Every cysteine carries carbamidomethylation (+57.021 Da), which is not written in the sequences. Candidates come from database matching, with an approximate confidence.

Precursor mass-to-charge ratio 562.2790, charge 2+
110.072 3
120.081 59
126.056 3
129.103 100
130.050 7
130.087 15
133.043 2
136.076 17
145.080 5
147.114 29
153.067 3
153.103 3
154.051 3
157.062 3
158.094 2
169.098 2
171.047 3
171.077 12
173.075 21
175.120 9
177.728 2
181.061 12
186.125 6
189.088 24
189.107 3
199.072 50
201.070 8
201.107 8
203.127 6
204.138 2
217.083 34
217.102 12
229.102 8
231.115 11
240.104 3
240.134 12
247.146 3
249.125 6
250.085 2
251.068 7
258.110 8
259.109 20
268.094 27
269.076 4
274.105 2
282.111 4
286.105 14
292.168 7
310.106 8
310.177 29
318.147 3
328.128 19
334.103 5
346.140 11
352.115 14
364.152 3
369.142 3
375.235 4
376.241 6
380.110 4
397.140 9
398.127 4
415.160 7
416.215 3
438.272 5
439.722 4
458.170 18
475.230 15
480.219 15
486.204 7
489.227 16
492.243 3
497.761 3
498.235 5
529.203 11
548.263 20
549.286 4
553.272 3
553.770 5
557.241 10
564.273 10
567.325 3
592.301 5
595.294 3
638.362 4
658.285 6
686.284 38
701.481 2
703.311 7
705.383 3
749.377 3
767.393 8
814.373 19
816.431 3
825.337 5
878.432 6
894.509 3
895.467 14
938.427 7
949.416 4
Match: no peptide assigned
Neutral mass: 1122.543 Da

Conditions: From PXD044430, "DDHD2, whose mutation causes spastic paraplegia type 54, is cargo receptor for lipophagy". Species sampled: Homo sapiens. The sample: strain: 293T; material: cell lysate; genotype: FLAG-DDHD2 overexpression; treatment: oleic acid; extract: anti-FLAG immunoprecipitation. Digested with trypsin. Recorded with HCD fragmentation (instrument: Orbitrap Fusion Lumos).